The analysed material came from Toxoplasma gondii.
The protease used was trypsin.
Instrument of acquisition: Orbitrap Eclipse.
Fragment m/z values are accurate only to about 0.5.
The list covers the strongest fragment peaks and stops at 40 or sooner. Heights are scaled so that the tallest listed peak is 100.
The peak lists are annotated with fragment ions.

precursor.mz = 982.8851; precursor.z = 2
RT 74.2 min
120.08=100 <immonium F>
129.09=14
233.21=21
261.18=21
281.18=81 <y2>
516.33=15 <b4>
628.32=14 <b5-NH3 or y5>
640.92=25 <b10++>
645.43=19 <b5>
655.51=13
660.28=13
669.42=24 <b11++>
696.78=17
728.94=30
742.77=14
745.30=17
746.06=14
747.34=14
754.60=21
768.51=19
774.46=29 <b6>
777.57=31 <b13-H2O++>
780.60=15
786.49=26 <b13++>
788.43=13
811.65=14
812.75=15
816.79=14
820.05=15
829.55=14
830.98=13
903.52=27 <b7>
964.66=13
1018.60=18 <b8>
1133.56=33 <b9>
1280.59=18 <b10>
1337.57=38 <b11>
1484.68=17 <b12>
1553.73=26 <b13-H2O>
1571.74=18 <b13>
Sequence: KEEEEEEDDM[Oxidation]GFSLFD, probability 0.99
Elemental formula: C82H117N17O37S
Calculated monoisotopic mass: 1963.7517 Da
Share of listed intensity explained: 61%
From protein: Ribosomal protein RPP2 (RPP2, A0A125YFT4)
Location: 98-113
Observed mass: 1963.756 Da